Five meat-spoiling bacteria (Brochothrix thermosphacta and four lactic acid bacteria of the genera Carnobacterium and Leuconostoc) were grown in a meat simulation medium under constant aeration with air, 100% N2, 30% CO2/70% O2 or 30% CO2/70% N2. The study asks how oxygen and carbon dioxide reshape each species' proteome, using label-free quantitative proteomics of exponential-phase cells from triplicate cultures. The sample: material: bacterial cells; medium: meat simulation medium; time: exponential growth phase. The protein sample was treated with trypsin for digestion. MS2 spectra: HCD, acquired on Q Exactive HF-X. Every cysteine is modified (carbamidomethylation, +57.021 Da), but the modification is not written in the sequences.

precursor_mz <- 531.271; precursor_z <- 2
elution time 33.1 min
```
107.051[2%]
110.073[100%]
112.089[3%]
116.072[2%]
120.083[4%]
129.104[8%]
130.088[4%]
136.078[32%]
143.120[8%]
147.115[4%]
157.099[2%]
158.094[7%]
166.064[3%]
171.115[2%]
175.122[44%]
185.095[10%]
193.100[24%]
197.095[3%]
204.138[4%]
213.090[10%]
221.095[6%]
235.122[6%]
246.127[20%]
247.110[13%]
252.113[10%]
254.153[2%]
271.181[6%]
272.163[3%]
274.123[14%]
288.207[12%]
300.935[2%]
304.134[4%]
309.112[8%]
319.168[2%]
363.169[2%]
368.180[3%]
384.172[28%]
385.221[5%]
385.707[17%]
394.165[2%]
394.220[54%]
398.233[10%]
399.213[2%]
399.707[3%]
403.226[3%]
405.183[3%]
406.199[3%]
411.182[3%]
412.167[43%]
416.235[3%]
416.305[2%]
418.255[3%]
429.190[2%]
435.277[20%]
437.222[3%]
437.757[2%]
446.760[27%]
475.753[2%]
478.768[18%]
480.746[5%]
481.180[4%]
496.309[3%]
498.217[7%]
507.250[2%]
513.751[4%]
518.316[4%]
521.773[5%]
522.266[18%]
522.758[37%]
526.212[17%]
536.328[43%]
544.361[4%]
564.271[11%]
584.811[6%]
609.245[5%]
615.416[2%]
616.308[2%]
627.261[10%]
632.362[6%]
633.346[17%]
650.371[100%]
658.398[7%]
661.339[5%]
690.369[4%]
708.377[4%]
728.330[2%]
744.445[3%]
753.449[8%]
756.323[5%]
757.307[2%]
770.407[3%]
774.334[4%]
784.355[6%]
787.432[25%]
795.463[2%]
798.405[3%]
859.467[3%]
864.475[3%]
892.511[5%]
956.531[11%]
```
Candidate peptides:
#1 (pyro)-QYHNTFLR 99%
Modifications: cyclisation to pyroglutamate on the N-terminus | Formula: C49H68N14O13 | Matched intensity: 66% | Bond coverage: 7 of 7 | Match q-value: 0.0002 | Protein: Small ribosomal subunit protein uS4 (rpsD, A0A1D2KMZ7) | Precursor neutral mass: 1060.527 Da | Order not fixed by the main ion series: none
Assigned peaks: 110.07 = Imm-H, 112.09 = Imm-R-NH3, 120.08 = Imm-F, 136.08 = Imm-Y, 158.09 = y(1)-NH3+, 175.12 = y(1)+, 247.11 = a(2)+, 252.11 = internal HN, 271.18 = y(2)-NH3+, 288.21 = y(2)+, 363.17 = internal NTF, 384.17 = a(3)+, 385.71 = y(6)-NH3++, 394.22 = y(6)++, 412.17 = b(3)+, 418.26 = y(3)-NH3+, 435.28 = y(3)+, 475.75 = y(7)++, 498.22 = a(4)+, 518.32 = y(4)-H2O+, 522.27 = prec-H2O++, 522.76 = prec-NH3++, 526.21 = b(4)+, 536.33 = y(4)+, 609.25 = b(5)-H2O+, 627.26 = b(5)+, 632.36 = y(5)-H2O+, 633.35 = y(5)-NH3+, 650.37 = y(5)+, 756.32 = b(6)-H2O+, 757.31 = b(6)-NH3+, 770.41 = y(6)-NH3+, 774.33 = b(6)+, 787.43 = y(6)+
Probably mixed in: GYTTPDPDEAQIKR/3 at m/z 530.94, with 221.10 = b(2)+, 416.31 = y(3)+, 544.36 = y(4)+, 744.45 = y(6)+, 956.53 = y(8)+